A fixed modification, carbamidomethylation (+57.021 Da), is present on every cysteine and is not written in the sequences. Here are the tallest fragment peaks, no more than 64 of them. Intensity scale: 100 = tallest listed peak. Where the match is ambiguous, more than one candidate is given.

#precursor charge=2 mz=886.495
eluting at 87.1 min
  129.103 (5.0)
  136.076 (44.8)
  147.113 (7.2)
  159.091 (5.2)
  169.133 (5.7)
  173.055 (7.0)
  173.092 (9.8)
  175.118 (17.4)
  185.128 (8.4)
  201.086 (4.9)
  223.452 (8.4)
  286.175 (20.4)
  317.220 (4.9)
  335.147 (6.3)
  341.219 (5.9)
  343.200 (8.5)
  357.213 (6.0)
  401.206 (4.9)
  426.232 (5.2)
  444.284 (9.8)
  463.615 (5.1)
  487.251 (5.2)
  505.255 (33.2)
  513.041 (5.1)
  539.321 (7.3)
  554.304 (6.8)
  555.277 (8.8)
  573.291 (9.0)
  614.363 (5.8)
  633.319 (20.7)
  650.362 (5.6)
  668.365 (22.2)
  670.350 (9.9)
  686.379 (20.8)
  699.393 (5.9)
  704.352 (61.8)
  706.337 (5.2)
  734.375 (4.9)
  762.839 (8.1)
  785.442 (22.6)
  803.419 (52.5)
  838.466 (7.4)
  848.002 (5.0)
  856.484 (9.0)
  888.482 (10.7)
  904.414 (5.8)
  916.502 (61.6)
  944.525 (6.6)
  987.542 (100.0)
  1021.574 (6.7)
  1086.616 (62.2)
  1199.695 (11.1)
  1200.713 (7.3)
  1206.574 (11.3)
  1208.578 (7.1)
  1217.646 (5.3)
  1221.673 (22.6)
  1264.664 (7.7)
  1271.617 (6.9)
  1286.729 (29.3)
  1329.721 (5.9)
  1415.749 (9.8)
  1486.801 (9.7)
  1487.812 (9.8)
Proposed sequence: TAIAESLVAIVAQGLCR
Confidence: 99%
Modified residues: only the fixed ones
Molecular formula: C76H134N22O24S
Calculated monoisotopic mass: 1770.9662 Da
Matched intensity: 69%
Backbone bonds with an ion: 14 of 16
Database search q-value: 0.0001
Observed mass: 1770.975 Da
Order not fixed by the main ion series: T1-A2, G14-L15
Identified fragments:
| m/z | ion |
|---|---|
| 173.092 | b2 |
| 175.118 | y1 |
| 185.128 | int(AI) |
| 201.086 | int(AE) |
| 286.175 | b3 |
| 335.147 | y2 |
| 357.213 | b4 |
| 401.206 | int(IAES) |
| 505.255 | y4 |
| 555.277 | b6-H2O |
| 573.291 | b6 |
| 633.319 | y5 |
| 668.365 | b7-H2O |
| 686.379 | b7 |
| 699.393 | y13-H2O(2+) |
| 704.352 | y6 |
| 785.442 | b8 |
| 803.419 | y7 |
| 838.466 | b9-H2O |
| 856.484 | b9 |
| 916.502 | y8 |
| 987.542 | y9 |
| 1086.616 | y10 |
| 1199.695 | y11 |
| 1286.729 | y12 |
| 1415.749 | y13 |
| 1486.801 | y14 |
| 1487.812 | y14 13C |

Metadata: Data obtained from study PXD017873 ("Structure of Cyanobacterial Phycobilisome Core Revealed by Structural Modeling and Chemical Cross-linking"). In terms of species, the sample is from Synechocystis sp. PCC 6803 substr. GT-S. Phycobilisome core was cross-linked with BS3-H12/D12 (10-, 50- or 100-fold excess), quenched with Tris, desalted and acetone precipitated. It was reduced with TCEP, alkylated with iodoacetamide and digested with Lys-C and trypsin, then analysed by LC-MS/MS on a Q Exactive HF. Protease: trypsin. Run on Q Exactive HF.